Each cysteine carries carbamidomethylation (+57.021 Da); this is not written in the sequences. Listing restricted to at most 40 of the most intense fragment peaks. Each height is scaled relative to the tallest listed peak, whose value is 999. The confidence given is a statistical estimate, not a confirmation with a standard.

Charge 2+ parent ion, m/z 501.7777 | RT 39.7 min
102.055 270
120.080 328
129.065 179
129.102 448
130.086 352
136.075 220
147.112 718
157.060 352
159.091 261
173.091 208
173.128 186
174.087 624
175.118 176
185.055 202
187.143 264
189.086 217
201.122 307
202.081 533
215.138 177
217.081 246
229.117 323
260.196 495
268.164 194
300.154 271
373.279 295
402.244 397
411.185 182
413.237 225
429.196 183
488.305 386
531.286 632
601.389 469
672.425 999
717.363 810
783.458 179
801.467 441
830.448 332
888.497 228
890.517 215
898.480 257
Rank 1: NSEALDILK
Match confidence: 99%
Matched intensity: 61%
Bonds covered: 8 of 8
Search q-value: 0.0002
Protein: Trifunctional enzyme subunit alpha, mitochondrial (LOC116304116, A0A6P8ITU5)
Location: 657-665
Precursor neutral mass: 1001.541 Da
Order taken from the database: none
Annotation:
102.055  imm. E
129.102  y1-H2O
130.086  y1-NH3
147.112  y1
174.087  a2
185.055  b2-NH3
189.086  int. SE-CO
201.122  int. LD-CO
202.081  b2
217.081  int. SE
229.117  int. LD
260.196  y2
300.154  int. ALD
373.279  y3
413.237  int. ALDI
429.196  int. EALD
488.305  y4
601.389  y5
672.425  y6
783.458  y7-H2O
801.467  y7
888.497  y8

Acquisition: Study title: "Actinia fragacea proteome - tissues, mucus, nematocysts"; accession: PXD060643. The sample was prepared from Actinia fragacea. The sample: extract: SDT buffer protein extract, trypsin digest. The proteins had been digested by trypsin. The spectra were recorded on Q Exactive HF.